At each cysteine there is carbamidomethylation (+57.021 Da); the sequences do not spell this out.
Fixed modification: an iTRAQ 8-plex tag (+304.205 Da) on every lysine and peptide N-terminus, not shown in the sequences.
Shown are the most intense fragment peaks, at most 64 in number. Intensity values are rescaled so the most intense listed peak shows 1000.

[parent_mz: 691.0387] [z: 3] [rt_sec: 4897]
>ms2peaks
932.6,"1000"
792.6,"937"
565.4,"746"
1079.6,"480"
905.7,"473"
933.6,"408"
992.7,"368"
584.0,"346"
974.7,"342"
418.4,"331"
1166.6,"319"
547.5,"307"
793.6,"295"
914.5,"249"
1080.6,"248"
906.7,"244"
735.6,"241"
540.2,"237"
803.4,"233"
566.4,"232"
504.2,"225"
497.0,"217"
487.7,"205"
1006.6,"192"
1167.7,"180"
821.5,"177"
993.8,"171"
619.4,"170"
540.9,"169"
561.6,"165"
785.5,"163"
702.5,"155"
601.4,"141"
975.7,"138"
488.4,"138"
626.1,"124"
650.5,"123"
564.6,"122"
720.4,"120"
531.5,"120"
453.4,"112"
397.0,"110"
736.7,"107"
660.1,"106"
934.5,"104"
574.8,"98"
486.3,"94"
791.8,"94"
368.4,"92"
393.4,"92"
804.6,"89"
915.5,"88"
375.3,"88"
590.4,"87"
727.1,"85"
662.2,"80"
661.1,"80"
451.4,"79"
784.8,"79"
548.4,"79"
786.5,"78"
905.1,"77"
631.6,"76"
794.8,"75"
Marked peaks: 375.3 [y3] | 504.2 [y4] | 619.4 [y5] | 720.4 [y6] | 803.4 [y7] | 932.6 [y8] | 1079.6 [y9] | 540.2 [y9²⁺] | 1166.6 [y10] | 584.0 [y10²⁺] | 418.4 [b1] | 565.4 [b2] | 735.6 [b4] | 792.6 [b5] | 905.7 [b6] | 992.7 [b7] | 727.1 [b11²⁺] | 784.8 [b12²⁺] | 486.3 [y4-H2O] | 601.4 [y5-H2O] | 702.5 [y6-H2O] | 914.5 [y8-H2O] | 631.6 [y11-H2O²⁺] | 974.7 [b7-H2O] | 561.6 [b8-H2O²⁺] | 626.1 [b9-H2O²⁺] | 650.5 [a3] | 566.4 [b2+i] | 736.7 [b4+i] | 793.6 [b5+i] | 804.6 [y7+i] | 906.7 [b6+i] | 915.5 [y8-H2O+i] | 933.6 [y8+i] | 975.7 [b7-H2O+i] | 993.8 [b7+i] | 1080.6 [y9+i] | 1167.7 [y10+i]
Putative peptide: LFIGGLSFET(-h2o)TDESLR
Probability correct: 0.40
Close rivals: LFIGGLSFE(-h2o)TTDESLR (0.25); LFIGGLSFETT(-h2o)DESLR (0.20)
Protein match: Heterogeneous nuclear ribonucleoprotein A1 (Hnrnpa1, P04256)
Measured neutral mass: 2070.094 Da

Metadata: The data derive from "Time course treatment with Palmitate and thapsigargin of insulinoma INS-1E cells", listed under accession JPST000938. This one is from Rattus rattus. Sample conditions: material: INS-1E insulinoma cells; strain: INS-1E. Digestion enzyme: trypsin. Instrument used: LTQ Orbitrap Velos. Fragmentation used: CID. Expect fragment mass errors of up to 0.5 m/z.